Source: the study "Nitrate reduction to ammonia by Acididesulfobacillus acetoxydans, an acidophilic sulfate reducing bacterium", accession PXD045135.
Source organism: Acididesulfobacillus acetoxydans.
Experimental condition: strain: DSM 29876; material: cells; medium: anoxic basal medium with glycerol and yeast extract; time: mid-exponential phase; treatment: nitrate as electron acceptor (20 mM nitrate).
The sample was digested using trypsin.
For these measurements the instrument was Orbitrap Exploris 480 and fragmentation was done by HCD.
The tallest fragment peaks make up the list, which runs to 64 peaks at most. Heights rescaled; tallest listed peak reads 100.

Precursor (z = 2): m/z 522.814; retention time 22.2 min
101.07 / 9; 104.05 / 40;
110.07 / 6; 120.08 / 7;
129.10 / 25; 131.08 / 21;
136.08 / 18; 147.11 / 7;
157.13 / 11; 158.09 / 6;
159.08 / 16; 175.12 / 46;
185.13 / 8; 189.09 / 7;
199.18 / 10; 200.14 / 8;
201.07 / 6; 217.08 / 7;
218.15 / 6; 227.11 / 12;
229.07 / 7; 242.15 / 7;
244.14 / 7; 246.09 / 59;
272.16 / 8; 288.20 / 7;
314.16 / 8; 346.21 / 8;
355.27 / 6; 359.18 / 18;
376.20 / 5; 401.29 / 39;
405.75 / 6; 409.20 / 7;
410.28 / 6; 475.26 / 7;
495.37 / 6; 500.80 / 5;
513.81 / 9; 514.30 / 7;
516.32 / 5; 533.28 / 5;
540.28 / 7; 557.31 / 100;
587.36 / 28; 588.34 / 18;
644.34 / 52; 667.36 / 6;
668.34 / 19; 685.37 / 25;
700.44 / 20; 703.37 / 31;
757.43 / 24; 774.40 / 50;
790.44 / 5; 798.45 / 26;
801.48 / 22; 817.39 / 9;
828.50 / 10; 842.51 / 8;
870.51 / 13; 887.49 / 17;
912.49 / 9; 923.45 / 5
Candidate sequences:
- SRTLADLIR, probability 99%
PTMs: none
Elemental formula: C44H81N15O14
Calculated monoisotopic mass: 1043.6087 Da
Backbone bonds with an ion: 7 of 8
Protein match: Bifunctional protein GlmU (glmU, A0A8S0WVV4)
Measured neutral mass: 1043.613 Da
Stretches of unproven order: S1-R2
Assignments:
m/z 175.12: y1
m/z 288.20: y2
m/z 401.29: y3
m/z 516.32: y4
m/z 587.36: y5
m/z 700.44: y6
m/z 801.48: y7
m/z 244.14: b2
m/z 644.34: b6
m/z 757.43: b7
m/z 870.51: b8
m/z 158.09: y1-NH3
m/z 227.11: b2-NH3
m/z 842.51: a8
m/z 513.81: prec-H2O^2+
m/z 514.30: prec-NH3^2+